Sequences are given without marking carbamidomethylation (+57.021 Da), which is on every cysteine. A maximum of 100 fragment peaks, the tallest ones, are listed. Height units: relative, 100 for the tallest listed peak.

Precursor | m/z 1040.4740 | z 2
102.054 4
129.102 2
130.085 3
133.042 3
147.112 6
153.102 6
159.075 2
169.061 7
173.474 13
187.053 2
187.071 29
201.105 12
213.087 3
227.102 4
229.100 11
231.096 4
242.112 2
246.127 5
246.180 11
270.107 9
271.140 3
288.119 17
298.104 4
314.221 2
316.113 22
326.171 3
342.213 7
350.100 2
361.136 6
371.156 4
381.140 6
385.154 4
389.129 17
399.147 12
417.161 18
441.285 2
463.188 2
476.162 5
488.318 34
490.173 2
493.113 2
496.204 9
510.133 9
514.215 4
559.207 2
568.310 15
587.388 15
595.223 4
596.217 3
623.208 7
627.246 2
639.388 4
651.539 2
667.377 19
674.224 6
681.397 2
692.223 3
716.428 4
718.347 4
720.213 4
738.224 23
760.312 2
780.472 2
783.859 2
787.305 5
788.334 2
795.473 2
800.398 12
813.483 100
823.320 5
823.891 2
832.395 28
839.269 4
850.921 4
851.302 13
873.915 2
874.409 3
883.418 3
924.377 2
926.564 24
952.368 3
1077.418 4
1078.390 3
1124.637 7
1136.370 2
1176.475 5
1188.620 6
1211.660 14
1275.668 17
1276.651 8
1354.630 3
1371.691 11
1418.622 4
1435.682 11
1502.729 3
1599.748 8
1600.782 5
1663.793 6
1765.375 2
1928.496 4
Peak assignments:
ion	m/z
y6	813.483
y3	488.318
b2	187.071
y13²⁺	832.395
y7	926.564
internal PMCSM(+15.99)D	738.224
b3	316.113
internal PEVK(+114.04)V	667.377
b4	417.161
y10	1275.668
a3	288.119
internal PMC	389.129
internal PEVK(+114.04)	568.310
y4	587.388
y10-CH4SO	1211.660
internal PM-CO	201.105
y13-CH4SO²⁺	800.398
b4-H2O	399.147
y11	1435.682
internal PM	229.100
y2	246.180
y11-CH4SO	1371.691
internal CSM(+15.99)D	510.133
b5-H2O	496.204
b2-H2O	169.061
internal VK(+114.04)	342.213
y1	147.112
y13	1663.793
y9	1188.620
internal PMCS	476.162
a1	102.054
b5	514.215
internal PE	227.102
internal ET	231.096
b3-H2O	298.104
y11²⁺	718.347
y5	716.428
internal ET-H2O	213.087
y12-CH4SO	1502.729
imm C(cam)	133.042
y14-NH3²⁺	874.409
y1-NH3	130.085
internal DLP	326.171
internal SM(+15.99)D	350.100
y6-H2O	795.473
a2	159.075
b6-H2O	627.246
y14-H2O²⁺	873.915
y12²⁺	783.859
y13-NH3²⁺	823.891
y1-H2O	129.102
internal SM(+15.99)DL	463.188
b10-H2O	1136.370
Possible peptides:
- (+42.01)-SGETPMCSM(+15.99)DLPEVK(+114.04)VK (99%)
Matched intensity: 75%; Bonds covered: 14 of 16; Taxon: Mus musculus; Measured neutral mass: 2078.933 Da; Residues the ladder does not order: S1-G2, M9-D10

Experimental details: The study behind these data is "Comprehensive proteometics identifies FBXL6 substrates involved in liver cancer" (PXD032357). Sampled organism(s): Mus musculus. Sample details: material: liver tissue; health: hepatocellular carcinoma. Digest: trypsin. Instrument = Orbitrap Fusion; fragmentation = HCD.